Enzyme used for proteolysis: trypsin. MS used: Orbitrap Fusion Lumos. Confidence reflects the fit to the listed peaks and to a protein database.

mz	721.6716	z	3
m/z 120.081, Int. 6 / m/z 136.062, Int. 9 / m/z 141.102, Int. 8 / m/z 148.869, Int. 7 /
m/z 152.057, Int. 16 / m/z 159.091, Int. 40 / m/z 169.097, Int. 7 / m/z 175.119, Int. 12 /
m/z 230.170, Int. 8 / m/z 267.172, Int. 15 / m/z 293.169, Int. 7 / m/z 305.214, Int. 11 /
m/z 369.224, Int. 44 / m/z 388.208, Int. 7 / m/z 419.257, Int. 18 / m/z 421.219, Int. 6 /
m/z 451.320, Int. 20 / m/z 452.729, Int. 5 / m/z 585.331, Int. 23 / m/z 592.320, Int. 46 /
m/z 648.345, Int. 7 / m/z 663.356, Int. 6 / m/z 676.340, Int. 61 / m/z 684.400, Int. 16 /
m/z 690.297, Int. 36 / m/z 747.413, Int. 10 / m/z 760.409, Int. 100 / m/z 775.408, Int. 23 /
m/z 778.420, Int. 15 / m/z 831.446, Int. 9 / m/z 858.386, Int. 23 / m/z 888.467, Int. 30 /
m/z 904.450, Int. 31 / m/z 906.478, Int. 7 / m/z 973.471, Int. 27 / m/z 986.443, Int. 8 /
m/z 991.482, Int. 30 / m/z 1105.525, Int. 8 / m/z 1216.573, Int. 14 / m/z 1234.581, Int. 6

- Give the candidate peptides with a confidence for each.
  [TMTpro]-GGPC[Carbamidomethyl]VESWGAPAPGS[Phospho]PPR
Match probability: 99%

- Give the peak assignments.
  [(141.102, "internal-AP-CO"), (159.091, "imm(W)"), (169.097, "internal-AP"), (175.119, "y1"), (305.214, "tag ion"), (369.224, "y3"), (419.257, "b2"), (592.320, "y6-H3PO4"), (648.345, "a4"), (663.356, "y7-H3PO4"), (676.340, "b4"), (690.297, "y6"), (747.413, "a5"), (760.409, "y8-H3PO4"), (775.408, "b5"), (831.446, "y9-H3PO4"), (858.386, "y8"), (888.467, "y10-H3PO4"), (904.450, "b6"), (973.471, "b7-H2O"), (986.443, "y10"), (991.482, "b7"), (1216.573, "b9-H2O"), (1234.581, "b9")]

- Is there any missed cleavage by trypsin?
  None present.

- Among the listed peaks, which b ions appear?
  b2, b4, b5, b6, b7 and b9.

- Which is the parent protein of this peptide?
  Calcium/calmodulin-dependent protein kinase kinase 2 (Camkk2, Q8C078), residues 558 to 575.